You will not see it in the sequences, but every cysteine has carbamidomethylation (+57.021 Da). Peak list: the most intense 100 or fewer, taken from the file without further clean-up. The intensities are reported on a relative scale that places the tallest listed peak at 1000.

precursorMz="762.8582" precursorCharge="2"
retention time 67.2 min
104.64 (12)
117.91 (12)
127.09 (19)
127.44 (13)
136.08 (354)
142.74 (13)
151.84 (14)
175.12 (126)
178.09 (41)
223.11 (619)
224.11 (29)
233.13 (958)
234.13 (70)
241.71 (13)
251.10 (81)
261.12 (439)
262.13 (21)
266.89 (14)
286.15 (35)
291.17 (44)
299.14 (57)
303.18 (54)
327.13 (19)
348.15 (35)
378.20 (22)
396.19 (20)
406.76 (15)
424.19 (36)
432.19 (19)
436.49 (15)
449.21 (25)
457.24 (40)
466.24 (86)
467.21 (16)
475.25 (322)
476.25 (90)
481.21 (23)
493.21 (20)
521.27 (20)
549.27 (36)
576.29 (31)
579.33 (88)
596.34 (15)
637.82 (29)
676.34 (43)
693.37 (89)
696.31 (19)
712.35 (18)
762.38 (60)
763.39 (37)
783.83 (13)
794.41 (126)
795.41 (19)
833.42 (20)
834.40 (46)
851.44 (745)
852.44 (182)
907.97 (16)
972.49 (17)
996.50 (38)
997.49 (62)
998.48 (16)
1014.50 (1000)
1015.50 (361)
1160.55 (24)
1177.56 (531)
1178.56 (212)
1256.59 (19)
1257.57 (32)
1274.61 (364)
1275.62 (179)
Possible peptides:
1. SYPYYGTNLYQR - 99%
Modifications: none
Formula: C71H97N17O21
Share of listed intensity explained: 86%
Protein: Kappa-casein (CSN3, P07498)
Residues: 54-65
Protein's organism: Homo sapiens
Measured neutral mass: 1523.702 Da
Order not fixed by the main ion series: S1-Y2
Fragment matches: 136.08 = Imm-Y, 175.12 = y1, 223.11 = a2, 224.11 = a2 isotope, 233.13 = internal YP-CO, 234.13 = internal YP-CO isotope, 251.10 = b2, 261.12 = internal YP, 262.13 = internal YP isotope, 286.15 = y2-NH3, 299.14 = internal YY-CO, 303.18 = y2, 327.13 = internal YY, 348.15 = b3, 424.19 = internal YPY, 449.21 = y3-NH3, 466.24 = y3, 481.21 = internal PYYG, 493.21 = b4-H2O, 579.33 = y4, 637.82 = y10^2, 676.34 = y5-NH3, 693.37 = y5, 794.41 = y6, 833.42 = y7-H2O, 834.40 = y7-NH3, 851.44 = y7, 852.44 = y7 isotope, 996.50 = y8-H2O, 1014.50 = y8, 1015.50 = y8 isotope, 1177.56 = y9, 1178.56 = y9 isotope, 1256.59 = y10-H2O, 1274.61 = y10, 1275.62 = y10 isotope

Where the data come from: Species sampled: Homo sapiens. Fragmentation = HCD.